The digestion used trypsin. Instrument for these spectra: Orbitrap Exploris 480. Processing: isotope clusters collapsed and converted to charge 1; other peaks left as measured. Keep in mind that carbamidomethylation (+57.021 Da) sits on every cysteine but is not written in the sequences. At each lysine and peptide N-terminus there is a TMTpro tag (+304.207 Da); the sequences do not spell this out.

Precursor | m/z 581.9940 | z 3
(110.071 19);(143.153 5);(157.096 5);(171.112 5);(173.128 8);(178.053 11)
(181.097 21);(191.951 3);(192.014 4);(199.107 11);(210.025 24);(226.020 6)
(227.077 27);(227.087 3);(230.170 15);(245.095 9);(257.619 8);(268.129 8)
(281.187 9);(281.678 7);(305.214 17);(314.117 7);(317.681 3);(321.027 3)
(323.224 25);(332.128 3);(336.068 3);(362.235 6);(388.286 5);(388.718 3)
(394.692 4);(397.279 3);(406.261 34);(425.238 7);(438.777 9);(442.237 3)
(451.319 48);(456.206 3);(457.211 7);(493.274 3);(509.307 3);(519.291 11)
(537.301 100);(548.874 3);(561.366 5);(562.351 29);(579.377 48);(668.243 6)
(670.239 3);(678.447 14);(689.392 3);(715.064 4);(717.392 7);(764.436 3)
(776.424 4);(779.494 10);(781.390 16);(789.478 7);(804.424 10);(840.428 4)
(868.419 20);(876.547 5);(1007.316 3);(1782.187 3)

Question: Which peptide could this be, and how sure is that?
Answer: TMPM(ox)SPTVQK (0.99)

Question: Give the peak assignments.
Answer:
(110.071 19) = ?;(143.153 5) = ?;(157.096 5) = ?;(171.112 5) = int. PT-CO;(173.128 8) = ?;(178.053 11) = ?
(181.097 21) = int. PT-H2O;(191.951 3) = ?;(192.014 4) = ?;(199.107 11) = int. PT;(210.025 24) = ?;(226.020 6) = ?
(227.077 27) = ?;(227.087 3) = ?;(230.170 15) = ?;(245.095 9) = int. PM(ox);(257.619 8) = ?;(268.129 8) = ?
(281.187 9) = ?;(281.678 7) = y2-NH3^2;(305.214 17) = whole tag;(314.117 7) = int. PM(ox)S-H2O;(317.681 3) = ?;(321.027 3) = ?
(323.224 25) = ?;(332.128 3) = int. PM(ox)S;(336.068 3) = ?;(362.235 6) = ?;(388.286 5) = ?;(388.718 3) = ?
(394.692 4) = ?;(397.279 3) = ?;(406.261 34) = b1;(425.238 7) = ?;(438.777 9) = y5^2;(442.237 3) = ?
(451.319 48) = y1;(456.206 3) = ?;(457.211 7) = ?;(493.274 3) = ?;(509.307 3) = a2;(519.291 11) = b2-H2O
(537.301 100) = b2;(548.874 3) = ?;(561.366 5) = y2-H2O;(562.351 29) = y2-NH3;(579.377 48) = y2;(668.243 6) = ?
(670.239 3) = ?;(678.447 14) = y3;(689.392 3) = ?;(715.064 4) = ?;(717.392 7) = b4-CH4SO;(764.436 3) = ?
(776.424 4) = ?;(779.494 10) = y4;(781.390 16) = b4;(789.478 7) = ?;(804.424 10) = b5-CH4SO;(840.428 4) = a5
(868.419 20) = b5;(876.547 5) = y5;(1007.316 3) = ?;(1782.187 3) = ?

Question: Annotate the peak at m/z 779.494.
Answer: That peak, m/z 779.494, is y4: the last 4 residues (TVQK), charge 1+.

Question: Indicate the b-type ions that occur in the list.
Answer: b1, b2, b4 and b5.

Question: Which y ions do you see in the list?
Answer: y1, y2, y3, y4 and y5.